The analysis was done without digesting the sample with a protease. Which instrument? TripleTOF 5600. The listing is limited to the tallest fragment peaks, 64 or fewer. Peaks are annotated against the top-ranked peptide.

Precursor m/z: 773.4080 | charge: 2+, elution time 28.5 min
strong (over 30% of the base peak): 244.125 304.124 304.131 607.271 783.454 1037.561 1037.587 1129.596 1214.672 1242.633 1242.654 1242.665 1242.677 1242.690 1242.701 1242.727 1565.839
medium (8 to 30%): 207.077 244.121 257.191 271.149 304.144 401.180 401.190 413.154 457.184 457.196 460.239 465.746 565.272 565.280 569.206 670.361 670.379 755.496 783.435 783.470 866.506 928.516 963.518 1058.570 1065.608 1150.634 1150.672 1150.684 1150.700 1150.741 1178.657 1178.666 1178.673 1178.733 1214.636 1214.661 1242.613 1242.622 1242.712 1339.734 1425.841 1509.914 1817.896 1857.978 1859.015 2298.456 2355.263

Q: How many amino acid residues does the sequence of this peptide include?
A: The peptide has 14 residues.

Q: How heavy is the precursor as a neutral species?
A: 1544.801 Da, from (m/z − 1.00728) × 2.

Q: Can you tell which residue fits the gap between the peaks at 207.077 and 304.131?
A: Gap 97.054: proline (P), residue mass 97.053.

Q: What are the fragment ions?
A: 207.077 = y2; 304.131 = y3; 460.239 = b4; 465.746 = b8(2+); 565.280 = b10(2+); 670.361 = b12(2+); 670.379 = b6; 783.454 = b7; 1058.570 = b9; 1129.596 = b10; 1178.666 = b11-CH4SO; 1214.672 = a11; 1242.665 = b11; 1339.734 = b12

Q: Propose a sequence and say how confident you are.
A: RMATPLLM(ox)QALPMG
Est. probability: 99%

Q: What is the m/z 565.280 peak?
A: m/z 565.280 is identified as b10(2+), representing the first 10 residues (RMATPLLMQA), charge 2+.

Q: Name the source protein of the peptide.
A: HLA class II histocompatibility antigen gamma chain (CD74, P04233), residues 108 to 121.